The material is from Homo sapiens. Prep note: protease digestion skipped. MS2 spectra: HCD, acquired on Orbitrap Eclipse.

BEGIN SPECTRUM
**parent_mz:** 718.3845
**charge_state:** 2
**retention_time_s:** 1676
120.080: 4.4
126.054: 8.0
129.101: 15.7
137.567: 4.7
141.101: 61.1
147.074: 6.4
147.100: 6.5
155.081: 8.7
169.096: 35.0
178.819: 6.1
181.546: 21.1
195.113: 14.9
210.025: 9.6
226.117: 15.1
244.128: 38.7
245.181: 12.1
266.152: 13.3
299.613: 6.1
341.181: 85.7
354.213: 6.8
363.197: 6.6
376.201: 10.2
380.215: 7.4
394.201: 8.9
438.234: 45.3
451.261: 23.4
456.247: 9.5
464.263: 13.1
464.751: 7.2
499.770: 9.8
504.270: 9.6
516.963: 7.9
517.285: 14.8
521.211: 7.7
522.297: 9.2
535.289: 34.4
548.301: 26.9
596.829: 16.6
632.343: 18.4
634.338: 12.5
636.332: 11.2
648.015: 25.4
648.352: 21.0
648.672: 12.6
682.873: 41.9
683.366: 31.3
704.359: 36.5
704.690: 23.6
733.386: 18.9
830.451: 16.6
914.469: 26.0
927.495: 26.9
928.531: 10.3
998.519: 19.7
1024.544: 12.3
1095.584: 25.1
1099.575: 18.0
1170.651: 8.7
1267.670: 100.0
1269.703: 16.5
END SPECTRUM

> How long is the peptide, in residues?
15 amino acid residues.

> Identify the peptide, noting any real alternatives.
{"APPAGKPQGPPPPPQ": "high"}

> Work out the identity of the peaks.
m/z 141.101: a2
m/z 147.074: y1
m/z 155.081: internal-GP
m/z 169.096: b2
m/z 195.113: internal-PP
m/z 226.117: y2-H2O
m/z 244.128: y2
m/z 266.152: b3
m/z 341.181: y3
m/z 354.213: internal-KPQ
m/z 376.201: b5-H2O
m/z 394.201: b5
m/z 438.234: y4
m/z 499.770: b11^2
m/z 522.297: b6
m/z 535.289: y5
m/z 548.301: b12^2
m/z 596.829: b13^2
m/z 632.343: y6
m/z 634.338: y13^2
m/z 682.873: y14^2
m/z 914.469: y9
m/z 1095.584: b12
m/z 1099.575: y11
m/z 1267.670: y13

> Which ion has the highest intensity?
Ion: y13. m/z: 1267.670. Corresponds to the last 13 residues (PAGKPQGPPPPPQ), charge 1+.

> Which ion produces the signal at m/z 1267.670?
m/z 1267.670: y13, the last 13 residues (PAGKPQGPPPPPQ), charge 1+.